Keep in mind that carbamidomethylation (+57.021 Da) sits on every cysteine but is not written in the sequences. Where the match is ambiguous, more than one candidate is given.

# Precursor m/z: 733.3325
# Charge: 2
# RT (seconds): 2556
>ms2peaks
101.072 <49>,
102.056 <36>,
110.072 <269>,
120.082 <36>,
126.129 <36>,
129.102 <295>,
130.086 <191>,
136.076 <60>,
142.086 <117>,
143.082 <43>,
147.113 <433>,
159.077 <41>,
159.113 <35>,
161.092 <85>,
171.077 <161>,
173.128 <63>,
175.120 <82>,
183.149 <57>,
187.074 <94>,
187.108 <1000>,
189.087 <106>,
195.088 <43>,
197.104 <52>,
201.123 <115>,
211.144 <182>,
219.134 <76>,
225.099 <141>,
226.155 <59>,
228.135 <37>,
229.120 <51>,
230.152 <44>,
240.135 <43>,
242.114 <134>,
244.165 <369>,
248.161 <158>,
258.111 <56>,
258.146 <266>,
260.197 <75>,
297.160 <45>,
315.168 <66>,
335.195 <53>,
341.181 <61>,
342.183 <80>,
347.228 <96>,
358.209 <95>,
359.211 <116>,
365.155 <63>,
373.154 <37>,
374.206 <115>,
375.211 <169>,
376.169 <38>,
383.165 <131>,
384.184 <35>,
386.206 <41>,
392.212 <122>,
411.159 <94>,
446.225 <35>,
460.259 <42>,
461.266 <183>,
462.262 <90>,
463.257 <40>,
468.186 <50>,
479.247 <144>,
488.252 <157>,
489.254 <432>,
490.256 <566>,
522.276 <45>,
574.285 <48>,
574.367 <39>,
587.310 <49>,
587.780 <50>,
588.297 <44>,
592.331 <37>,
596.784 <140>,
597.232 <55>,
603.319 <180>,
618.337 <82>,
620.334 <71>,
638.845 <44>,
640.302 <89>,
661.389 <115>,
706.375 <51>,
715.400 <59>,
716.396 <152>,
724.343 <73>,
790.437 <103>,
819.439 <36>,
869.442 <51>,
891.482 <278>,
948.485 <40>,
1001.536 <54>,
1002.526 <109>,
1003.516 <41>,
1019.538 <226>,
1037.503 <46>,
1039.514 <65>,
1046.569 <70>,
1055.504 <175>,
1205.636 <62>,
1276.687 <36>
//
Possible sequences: unassigned
Observed mass: 1464.650 Da

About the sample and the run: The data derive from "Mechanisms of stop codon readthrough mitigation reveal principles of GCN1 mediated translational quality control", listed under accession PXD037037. The study covers Caenorhabditis elegans and Homo sapiens. Protease for the digest: trypsin. Acquisition: HCD on Q Exactive HF.